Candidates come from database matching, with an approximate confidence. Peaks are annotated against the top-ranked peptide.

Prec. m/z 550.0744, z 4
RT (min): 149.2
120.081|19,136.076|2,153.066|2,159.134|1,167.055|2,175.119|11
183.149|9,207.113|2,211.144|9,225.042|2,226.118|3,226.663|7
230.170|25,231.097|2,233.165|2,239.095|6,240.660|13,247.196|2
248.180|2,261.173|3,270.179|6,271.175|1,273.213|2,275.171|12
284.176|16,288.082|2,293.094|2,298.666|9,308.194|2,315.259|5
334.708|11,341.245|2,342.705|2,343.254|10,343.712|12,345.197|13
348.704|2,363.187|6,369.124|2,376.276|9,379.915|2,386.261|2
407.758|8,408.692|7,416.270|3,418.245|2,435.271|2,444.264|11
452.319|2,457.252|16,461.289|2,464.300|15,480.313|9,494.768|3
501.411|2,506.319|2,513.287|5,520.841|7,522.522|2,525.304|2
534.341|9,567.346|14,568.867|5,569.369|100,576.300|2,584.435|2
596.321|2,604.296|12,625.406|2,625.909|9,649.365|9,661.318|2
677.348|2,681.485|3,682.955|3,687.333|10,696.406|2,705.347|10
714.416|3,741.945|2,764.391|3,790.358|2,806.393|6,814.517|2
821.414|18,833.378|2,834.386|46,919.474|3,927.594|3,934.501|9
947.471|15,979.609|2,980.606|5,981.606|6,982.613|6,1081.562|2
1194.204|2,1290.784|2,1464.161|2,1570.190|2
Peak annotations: 175.119 -> y1; 183.149 -> internal LP-28; 211.144 -> internal LP; 226.118 -> internal PQ; 230.170 -> cleaved tag; 231.097 -> internal TE; 345.197 -> b1; 379.915 -> y8^3; 407.758 -> y5^2; 416.270 -> a2; 444.264 -> b2; 457.252 -> y4; 464.300 -> y6^2; 520.841 -> y7^2; 569.369 -> y8^2; 576.300 -> a3; 584.435 -> internal LIK(+229.16); 604.296 -> b3; 625.909 -> y9^2; 677.348 -> a4; 681.485 -> internal PLIK(+229.16); 687.333 -> b4-18; 705.347 -> b4; 806.393 -> a5; 814.517 -> y5; 834.386 -> b5; 919.474 -> a6; 927.594 -> y6; 947.471 -> b6
Proposed sequence: (+229.16)-DVC(+57.02)TELLPLIK(+229.16)PQGR
How sure: 99%
Mods: a TMT 6/10/11-plex tag on the N-terminus, carbamidomethylation on C3 and a TMT 6/10/11-plex tag on K11; Elemental formula: C92[13C]8H171N23[15N]2O27S; Bonds covered: 12 of 14; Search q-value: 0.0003; Source protein: Carbonyl reductase [NADPH] 1 (CBR1, P16152); Position in protein: 120-134; Species: Homo sapiens; Order not fixed by the main ion series: P12-G14
Probably mixed in: (+229.16)-LHSFLGDDVFLR (3+), giving 435.271 -> y3; 480.313 -> b2; 534.341 -> y4; 567.346 -> b3; 649.365 -> y5; 714.416 -> b4; 764.391 -> y6; 821.414 -> y7; 934.501 -> y8; 1081.562 -> y9

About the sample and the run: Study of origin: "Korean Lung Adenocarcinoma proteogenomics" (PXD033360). Species of origin: Homo sapiens. Sample conditions: material: lung tissue; clinical group: never-smoker lung adenocarcinoma without EGFR or ALK alteration; extract: tryptic peptides, high-pH reversed-phase fraction, global proteome; fraction: 12. The protein sample was treated with trypsin for digestion. Instrument = Q Exactive; fragmentation = HCD.